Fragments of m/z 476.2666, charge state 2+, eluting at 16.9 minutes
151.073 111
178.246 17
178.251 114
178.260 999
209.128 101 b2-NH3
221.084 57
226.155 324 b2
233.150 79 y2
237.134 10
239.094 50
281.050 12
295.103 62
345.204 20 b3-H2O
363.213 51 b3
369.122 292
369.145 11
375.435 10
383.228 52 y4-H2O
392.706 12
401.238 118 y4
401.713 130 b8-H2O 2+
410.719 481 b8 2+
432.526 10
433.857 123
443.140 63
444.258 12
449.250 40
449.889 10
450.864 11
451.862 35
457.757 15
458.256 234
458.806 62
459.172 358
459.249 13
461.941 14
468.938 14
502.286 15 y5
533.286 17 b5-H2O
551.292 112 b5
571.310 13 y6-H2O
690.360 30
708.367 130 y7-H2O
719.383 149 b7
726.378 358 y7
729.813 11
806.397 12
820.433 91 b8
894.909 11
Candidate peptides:
1) KPHSTPATL 90%
2) PKHSTPATL 5%
Two adjacent residues could be the other way round.
Modified residues: none
Intensity explained: 44%
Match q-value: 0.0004
From protein: Transcription factor RFX4 (RFX4, Q33E94)
Taxon: Homo sapiens
Measured neutral mass: 950.519 Da

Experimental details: The sample is from Homo sapiens. Sample conditions: material: brain tumor tissue; clinical group: medulloblastoma; extract: HLA class I immunoprecipitation (W6/32). Enzyme: none (no digestion step). Peptides were fragmented with CID and the spectra were recorded on Orbitrap Fusion Lumos.